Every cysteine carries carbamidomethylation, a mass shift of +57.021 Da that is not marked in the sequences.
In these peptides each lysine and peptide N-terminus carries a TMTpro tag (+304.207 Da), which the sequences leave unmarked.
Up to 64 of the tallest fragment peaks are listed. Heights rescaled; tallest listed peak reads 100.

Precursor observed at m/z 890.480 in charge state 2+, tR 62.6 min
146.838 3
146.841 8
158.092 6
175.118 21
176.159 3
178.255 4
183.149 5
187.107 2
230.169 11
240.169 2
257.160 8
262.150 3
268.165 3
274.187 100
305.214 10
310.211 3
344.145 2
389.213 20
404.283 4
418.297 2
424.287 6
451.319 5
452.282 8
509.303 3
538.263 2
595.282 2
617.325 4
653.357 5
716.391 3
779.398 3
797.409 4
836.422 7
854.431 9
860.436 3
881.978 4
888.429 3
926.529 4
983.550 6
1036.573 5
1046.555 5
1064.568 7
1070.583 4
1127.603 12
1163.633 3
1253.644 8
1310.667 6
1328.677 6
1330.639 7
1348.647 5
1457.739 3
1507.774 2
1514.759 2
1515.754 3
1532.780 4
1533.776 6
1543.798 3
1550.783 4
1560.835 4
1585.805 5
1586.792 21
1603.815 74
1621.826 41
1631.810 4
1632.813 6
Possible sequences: unidentified
Observed mass: 1778.945 Da

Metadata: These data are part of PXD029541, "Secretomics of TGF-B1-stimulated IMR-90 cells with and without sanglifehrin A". Organism of origin: Homo sapiens. Recorded for this sample: strain: IMR-90; material: lung fibroblast culture supernatant (secretome); method: TMT multiplexed, Orbitrap Fusion Lumos; extract: tryptic peptides. Digestion of the proteins employed trypsin.